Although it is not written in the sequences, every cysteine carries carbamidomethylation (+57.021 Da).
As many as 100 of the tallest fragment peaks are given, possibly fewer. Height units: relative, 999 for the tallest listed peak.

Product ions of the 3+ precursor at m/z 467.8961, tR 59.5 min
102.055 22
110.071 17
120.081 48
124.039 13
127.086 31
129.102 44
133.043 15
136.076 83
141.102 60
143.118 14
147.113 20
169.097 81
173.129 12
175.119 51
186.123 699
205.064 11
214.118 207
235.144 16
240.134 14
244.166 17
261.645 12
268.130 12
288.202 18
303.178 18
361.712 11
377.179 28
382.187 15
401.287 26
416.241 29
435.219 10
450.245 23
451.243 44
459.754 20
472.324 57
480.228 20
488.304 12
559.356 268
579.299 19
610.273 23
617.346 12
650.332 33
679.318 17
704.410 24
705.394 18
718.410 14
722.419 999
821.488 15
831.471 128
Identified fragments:
175.119 y1
303.178 y3
450.245 y4
610.273 y5
382.187 b3
679.318 b6
102.055 imm E
110.071 imm H
120.081 imm F
133.043 imm C(cam)
Likeliest peptide: PFHPAELCFGAR - 85%
Molecular formula: C64H92N18O16S; Monoisotopic mass: 1400.6659 Da; Intensity explained: 7%; Bond coverage: 6 of 11; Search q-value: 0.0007; Specificity: one end was not made by the enzyme; Residues the ladder does not order: P1-H3, P4-E6, G10-A11

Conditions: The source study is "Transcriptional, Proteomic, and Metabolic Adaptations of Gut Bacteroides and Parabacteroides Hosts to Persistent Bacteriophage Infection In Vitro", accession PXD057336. Digested with trypsin. Mass spectrometer: Orbitrap Exploris 480. Fragmentation method: HCD.